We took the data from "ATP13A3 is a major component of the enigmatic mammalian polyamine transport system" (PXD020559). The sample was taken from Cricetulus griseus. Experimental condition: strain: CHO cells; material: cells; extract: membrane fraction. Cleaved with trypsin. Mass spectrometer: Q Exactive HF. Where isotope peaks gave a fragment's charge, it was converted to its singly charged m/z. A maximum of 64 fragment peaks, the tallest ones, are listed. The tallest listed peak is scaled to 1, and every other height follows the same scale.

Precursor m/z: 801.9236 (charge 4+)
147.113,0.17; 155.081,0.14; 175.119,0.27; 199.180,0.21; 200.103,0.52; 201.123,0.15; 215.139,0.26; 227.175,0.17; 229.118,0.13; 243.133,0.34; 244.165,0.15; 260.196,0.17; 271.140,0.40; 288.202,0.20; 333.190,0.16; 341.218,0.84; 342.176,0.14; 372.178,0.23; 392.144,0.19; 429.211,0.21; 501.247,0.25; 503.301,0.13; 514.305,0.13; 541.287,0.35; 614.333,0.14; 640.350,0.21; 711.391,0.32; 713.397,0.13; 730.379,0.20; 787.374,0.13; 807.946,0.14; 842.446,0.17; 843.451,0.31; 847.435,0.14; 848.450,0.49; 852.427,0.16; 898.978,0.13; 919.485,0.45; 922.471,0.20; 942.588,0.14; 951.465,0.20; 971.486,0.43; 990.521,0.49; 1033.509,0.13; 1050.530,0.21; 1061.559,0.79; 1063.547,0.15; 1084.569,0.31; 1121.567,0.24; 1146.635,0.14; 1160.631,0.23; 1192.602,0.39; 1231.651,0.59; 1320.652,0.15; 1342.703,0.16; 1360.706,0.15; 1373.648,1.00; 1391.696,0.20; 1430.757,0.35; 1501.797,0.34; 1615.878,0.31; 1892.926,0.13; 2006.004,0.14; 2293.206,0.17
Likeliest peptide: GAAAQVQSHTVAAQAQALAAQAVAAAHAVQTHR (0.99)
Modified residues: none
Molecular formula: C135H222N48O43
Precursor mass error: -0.2 ppm
Bonds covered: 22 of 32
Observed mass: 3203.665 Da
Order not fixed by the main ion series: G1-A3, Q5-T10, A20-Q21, Q30-H32
Assigned peaks: y1 (175.119), b3 (200.103), int(TV) (201.123), b4 (271.140), int(AAAQ) (342.176), y4 (541.287), y5 (640.350), y6 (711.391), y16 2+ (807.946), y17 2+ (843.451), y7 (848.450), y18-NH3 2+ (898.978), y8 (919.485), b10 (951.465), y9 (990.521), b11-NH3 (1033.509), b11 (1050.530), y10 (1061.559), b23-H2O 2+ (1063.547), b12 (1121.567), y11 (1160.631), b13 (1192.602), y12 (1231.651), b14 (1320.652), y13-NH3 (1342.703), b15 (1391.696), y14 (1430.757), y15 (1501.797)